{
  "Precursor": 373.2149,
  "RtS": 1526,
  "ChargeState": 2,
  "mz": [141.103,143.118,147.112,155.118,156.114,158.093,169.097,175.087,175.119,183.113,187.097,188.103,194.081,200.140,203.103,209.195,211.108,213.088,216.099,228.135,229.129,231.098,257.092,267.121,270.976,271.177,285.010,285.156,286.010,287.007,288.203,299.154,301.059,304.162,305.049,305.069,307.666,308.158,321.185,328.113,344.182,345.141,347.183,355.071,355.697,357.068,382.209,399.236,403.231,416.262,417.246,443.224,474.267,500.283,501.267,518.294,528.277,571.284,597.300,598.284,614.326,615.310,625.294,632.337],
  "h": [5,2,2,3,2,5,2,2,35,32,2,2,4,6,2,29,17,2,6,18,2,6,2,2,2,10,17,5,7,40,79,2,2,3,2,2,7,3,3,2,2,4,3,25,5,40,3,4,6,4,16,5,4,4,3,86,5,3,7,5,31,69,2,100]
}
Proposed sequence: INTNVGK [0.98]
Formula: C31H56N10O11; Monoisotopic mass: 744.4130 Da; Bond coverage: 5 of 6; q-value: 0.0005; Protein match: Carboxylesterase 1C (Ces1c, P23953); Position in protein: 251-257; Taxon: Mus musculus
Matched peaks:
147.112  y(1)
417.246  y(4)
518.294  y(5)
632.337  y(6)
228.135  b(2)
443.224  b(4)
399.236  y(4)-H2O
500.283  y(5)-H2O
501.267  y(5)-NH3
614.326  y(6)-H2O
615.310  y(6)-NH3
307.666  y(6)-H2O++
308.158  y(6)-NH3++
211.108  b(2)-NH3
200.140  a(2)
188.103  NT-CO internal
216.099  NT internal

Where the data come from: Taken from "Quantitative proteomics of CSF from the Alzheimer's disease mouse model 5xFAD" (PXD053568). The origin of the sample is Mus musculus. 5 µL CSF digested with LysC/trypsin in ammonium bicarbonate with deoxycholate, reduced and alkylated, STAGE-tip C18 desalting; EASY-nLC 1000, 120 min gradient, Q Exactive HF, DDA and DIA; label-free quantification. Sample details: material: cerebrospinal fluid. The digesting enzyme was trypsin. The instrument in this experiment was Q Exactive HF; ions were fragmented by HCD.